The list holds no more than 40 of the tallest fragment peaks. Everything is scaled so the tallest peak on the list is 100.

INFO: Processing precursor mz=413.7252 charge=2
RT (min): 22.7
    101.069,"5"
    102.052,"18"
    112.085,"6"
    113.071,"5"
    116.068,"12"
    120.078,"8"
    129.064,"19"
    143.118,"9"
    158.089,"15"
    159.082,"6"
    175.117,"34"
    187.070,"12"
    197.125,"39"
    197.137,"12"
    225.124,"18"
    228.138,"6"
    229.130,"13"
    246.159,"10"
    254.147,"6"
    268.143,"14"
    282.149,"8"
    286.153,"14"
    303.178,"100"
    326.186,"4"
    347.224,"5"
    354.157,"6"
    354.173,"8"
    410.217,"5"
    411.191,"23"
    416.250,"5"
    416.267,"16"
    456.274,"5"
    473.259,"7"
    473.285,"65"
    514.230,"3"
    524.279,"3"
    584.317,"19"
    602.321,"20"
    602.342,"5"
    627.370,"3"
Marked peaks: 175.117 -> y1+ | 197.125 -> a2+ | 225.124 -> b2+ | 228.138 -> internal-GLG | 229.130 -> y2-NH3+ | 246.159 -> y2+ | 286.153 -> y3-NH3+ | 303.178 -> y3+ | 354.173 -> b3+ | 411.191 -> b4+ | 416.267 -> y4+ | 473.285 -> y5+ | 524.279 -> b5+ | 584.317 -> y6-H2O+ | 602.321 -> y6+
Sequences that fit:
1) (-17.03)-QIEGLGAR - 0.99
Monoisotopic mass: 825.4345 Da | Cleavages seen: 6 of 7 | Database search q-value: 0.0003 | Taxon: Mus musculus | Observed mass: 825.436 Da

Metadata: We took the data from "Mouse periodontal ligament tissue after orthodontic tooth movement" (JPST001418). Taxonomy: Mus musculus. PFA-fixed, EDTA-decalcified cryosections, laser microdissection; SDS extraction, in-gel trypsin digestion; nanoLC C18 40-min gradient on TripleTOF 5600+, data-dependent acquisition, triplicate injections; Mascot search, spectral counting. Sample conditions: strain: C57BL/6J; material: periodontal ligament, distal side (tension); treatment: orthodontic tooth movement (Ni-Ti coil spring, 25 gf); time: 14 days. Digestion protease: trypsin. Instrument used: TripleTOF 5600.